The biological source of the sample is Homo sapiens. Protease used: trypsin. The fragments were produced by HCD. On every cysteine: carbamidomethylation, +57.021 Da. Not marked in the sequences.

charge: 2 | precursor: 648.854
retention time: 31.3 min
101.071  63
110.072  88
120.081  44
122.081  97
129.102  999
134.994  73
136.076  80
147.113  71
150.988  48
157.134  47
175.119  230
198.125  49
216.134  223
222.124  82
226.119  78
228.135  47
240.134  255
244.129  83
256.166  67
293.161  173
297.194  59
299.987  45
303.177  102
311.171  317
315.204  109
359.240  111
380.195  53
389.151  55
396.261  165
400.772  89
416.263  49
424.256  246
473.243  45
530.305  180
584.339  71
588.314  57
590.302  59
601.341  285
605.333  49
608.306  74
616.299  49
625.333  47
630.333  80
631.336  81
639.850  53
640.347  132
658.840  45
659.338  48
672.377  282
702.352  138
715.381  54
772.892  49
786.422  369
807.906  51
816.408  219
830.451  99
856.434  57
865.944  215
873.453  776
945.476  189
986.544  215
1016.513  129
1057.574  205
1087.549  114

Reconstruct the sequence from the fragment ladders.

The precursor ion (m/z 648.854, charge 2+) has a neutral mass of 1295.693 Da.

Start at 19.018 (water plus a proton) and follow the y series from the C-terminus:
y1 175.119: +156.101 = R
y2 303.177: +128.058 = Q
y3 416.263: +113.086 = L/I
y4 530.305: +114.042 = N
y5 601.341: +71.036 = A
y6 672.377: +71.036 = A
y7 786.422: +114.045 = N
y8 873.453: +87.031 = S
y9 986.544: +113.091 = L/I
y10 1057.574: +71.030 = A
The gap from the last y ion to the whole peptide (MH+) is 239.13, which corresponds to a gap (residues unknown)

The b-ion series, read from the N-terminus, with a start of 1.007 (one proton):
b 240.134: +239.127 = a gap (residues unknown)
b 311.171: +71.037 = A
b 424.256: +113.085 = L/I
b 625.333: +201.077 = possibly N + S

That gives <gap 239.127>ALSNAANLQR; these steps do not settle the rest. Mass does not tell L from I, so L stands for either.

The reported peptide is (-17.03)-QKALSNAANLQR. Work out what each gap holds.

- (-17.03)-QK: calculated 239.127, observed 239.127
The peptide's calculated mass is 1295.695 Da.

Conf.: 99%
Annotated peaks: Imm-Q at 101.071, y1 at 175.119, b2-H2O at 222.124, internal NL at 228.135, b2 at 240.134, b3-H2O at 293.161, y2 at 303.177, b3 at 311.171, a4 at 396.261, y3 at 416.263, b4 at 424.256, y4 at 530.305, y11-H2O^2+ at 584.339, y5 at 601.341, b6-NH3 at 608.306, b6 at 625.333, precursor-H2O^2+ at 639.850, precursor-NH3^2+ at 640.347, y6 at 672.377, y7 at 786.422, y8-NH3 at 856.434, y8 at 873.453, y9 at 986.544, y10 at 1057.574